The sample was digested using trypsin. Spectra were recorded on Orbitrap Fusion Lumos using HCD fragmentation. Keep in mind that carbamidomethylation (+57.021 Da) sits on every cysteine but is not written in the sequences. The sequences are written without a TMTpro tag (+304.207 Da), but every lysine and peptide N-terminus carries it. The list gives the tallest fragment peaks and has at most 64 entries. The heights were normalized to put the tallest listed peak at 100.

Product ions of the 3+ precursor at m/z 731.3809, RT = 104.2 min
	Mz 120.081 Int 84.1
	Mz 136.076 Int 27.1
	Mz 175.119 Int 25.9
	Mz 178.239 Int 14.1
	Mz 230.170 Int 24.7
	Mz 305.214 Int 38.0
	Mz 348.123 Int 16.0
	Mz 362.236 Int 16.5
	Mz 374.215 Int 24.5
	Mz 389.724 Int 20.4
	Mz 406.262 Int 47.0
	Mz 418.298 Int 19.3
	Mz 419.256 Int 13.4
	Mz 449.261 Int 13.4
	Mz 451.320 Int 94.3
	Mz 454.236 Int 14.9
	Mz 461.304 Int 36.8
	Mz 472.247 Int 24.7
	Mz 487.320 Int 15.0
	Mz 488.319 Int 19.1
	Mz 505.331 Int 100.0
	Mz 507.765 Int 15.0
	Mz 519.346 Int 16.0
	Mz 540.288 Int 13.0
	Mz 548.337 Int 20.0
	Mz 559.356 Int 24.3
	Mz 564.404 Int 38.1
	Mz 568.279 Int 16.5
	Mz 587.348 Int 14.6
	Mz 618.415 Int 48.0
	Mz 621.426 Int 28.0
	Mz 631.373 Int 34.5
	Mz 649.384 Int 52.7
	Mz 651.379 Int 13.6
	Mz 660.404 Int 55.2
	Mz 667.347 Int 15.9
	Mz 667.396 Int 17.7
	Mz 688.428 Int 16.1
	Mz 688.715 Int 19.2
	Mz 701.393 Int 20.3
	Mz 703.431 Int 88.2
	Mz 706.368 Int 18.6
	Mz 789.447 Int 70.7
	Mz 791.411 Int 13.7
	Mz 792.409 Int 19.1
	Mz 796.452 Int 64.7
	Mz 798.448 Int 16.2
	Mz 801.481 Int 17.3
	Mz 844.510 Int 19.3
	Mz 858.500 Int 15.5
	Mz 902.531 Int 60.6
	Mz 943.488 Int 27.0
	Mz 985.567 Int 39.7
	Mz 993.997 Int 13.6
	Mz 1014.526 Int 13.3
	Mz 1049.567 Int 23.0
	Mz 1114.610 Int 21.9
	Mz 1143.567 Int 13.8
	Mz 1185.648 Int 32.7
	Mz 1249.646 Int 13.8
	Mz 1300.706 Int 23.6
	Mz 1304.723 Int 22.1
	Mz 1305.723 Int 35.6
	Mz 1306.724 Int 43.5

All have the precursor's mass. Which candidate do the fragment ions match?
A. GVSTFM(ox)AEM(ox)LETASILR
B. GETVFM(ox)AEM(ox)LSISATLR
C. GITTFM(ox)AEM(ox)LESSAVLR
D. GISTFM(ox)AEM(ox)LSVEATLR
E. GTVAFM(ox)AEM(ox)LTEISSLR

A, which is GVSTFM(ox)AEM(ox)LETASILR. Matched b and y ions: 16 for A, 4 for B, 2 for C, 2 for D and 2 for E.

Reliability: 0.99
Assigned peaks: imm. F at 120.081, y1 at 175.119, cleaved tag at 305.214, internal M(ox)AE at 348.123, b1 at 362.236, b2 at 461.304, y4 at 488.319, b3 at 548.337, y5 at 559.356, b4-H2O at 631.373, b4 at 649.384, y6 at 660.404, y7 at 789.447, b5 at 796.452, y8 at 902.531, b6 at 943.488, y9-CH4SO at 985.567, b7 at 1014.526, y9 at 1049.567, y10-CH4SO at 1114.610, b8 at 1143.567, y11-CH4SO at 1185.648, y11 at 1249.646
Probably co-isolated: GPQITGPSLEGDLGLK/3 at m/z 730.76, with y1 at 451.320, y2 at 564.404, b3 at 587.348, y3 at 621.426, b5 at 801.481, b6 at 858.500